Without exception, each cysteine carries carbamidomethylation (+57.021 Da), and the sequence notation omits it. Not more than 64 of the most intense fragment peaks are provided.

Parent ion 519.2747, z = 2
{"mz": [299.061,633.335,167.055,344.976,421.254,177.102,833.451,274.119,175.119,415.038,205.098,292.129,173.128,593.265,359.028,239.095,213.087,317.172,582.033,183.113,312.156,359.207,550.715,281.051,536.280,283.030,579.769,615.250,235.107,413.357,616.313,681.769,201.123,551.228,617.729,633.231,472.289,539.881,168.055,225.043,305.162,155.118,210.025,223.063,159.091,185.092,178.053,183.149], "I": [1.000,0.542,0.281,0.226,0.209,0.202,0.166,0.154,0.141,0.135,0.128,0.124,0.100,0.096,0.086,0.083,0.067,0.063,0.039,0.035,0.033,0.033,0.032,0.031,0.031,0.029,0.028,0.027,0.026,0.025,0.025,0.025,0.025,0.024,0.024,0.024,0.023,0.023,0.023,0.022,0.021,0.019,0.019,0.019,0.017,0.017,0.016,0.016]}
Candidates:
- GFTVIVDMR 70%
Labelled peaks: 633.335: y5; 177.102: a2; 833.451: y7; 175.119: y1; 205.098: b2; 317.172: y5^2; 616.313: y5-17

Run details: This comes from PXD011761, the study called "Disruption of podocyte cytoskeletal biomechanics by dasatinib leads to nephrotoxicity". Sample from Mus musculus. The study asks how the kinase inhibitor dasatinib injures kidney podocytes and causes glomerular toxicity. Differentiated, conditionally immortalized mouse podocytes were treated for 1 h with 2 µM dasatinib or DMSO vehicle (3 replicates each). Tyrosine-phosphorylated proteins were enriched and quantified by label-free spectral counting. Lysates were immunoprecipitated with anti-phosphotyrosine beads, run on SDS-PAGE and digested in-gel with trypsin. Peptides were separated on a nanoLC C18 column (205 min gradient) and analysed on a Q Exactive in positive mode with data-dependent MS/MS. Sample details: strain: conditionally immortalized mouse podocyte line; material: differentiated podocytes (cultured cells); treatment: dasatinib; dose: 2 µM; time: 1 h treatment; extract: phosphotyrosine immunoprecipitation, in-gel trypsin digest. Cleavage enzyme: trypsin. Analysis was carried out on Q Exactive.